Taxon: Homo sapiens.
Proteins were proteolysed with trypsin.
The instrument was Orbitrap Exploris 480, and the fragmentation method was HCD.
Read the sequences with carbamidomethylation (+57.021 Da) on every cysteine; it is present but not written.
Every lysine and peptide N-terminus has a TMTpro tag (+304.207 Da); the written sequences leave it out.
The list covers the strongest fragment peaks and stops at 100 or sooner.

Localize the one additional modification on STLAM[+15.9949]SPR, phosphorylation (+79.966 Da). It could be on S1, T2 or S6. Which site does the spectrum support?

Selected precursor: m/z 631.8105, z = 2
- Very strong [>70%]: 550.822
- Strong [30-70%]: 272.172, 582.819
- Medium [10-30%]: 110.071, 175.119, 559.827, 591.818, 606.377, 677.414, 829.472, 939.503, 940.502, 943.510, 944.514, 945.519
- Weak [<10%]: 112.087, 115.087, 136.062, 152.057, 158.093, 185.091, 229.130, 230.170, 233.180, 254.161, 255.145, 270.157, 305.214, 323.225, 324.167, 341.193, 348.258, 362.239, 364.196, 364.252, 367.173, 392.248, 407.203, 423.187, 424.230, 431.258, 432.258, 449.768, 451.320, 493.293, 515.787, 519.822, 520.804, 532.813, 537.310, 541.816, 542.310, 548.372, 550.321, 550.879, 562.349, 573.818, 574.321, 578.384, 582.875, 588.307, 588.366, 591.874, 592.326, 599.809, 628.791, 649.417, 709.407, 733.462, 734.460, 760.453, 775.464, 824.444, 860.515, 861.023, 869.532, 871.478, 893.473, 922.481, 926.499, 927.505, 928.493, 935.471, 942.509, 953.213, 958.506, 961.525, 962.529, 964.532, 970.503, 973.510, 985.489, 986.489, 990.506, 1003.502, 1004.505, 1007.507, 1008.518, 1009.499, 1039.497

S6 is the modified position, so the peptide reads STLAM[+15.9949]S[+79.9663]PR. Localization to S6 is in line with b2 at 493.293, b3 at 606.377 and b4 at 677.414; localization to T2 is not. Fits S6, not S1: b2 at 493.293, b3 at 606.377 and b4 at 677.414.

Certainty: 0.99
Peaks accounted for:
112.087	imm(R-17)
158.093	y1-17
175.119	y1
254.161	y2-18
255.145	y2-17
272.172	y2
305.214	tag ion
341.193	y3-98
364.252	a1
392.248	b1
493.293	b2
578.384	a3
582.819	p-98(2+)
588.366	b3-18
599.809	p-64(2+)
606.377	b3
649.417	a4
677.414	b4
760.453	b5-64
824.444	b5
893.473	b6-98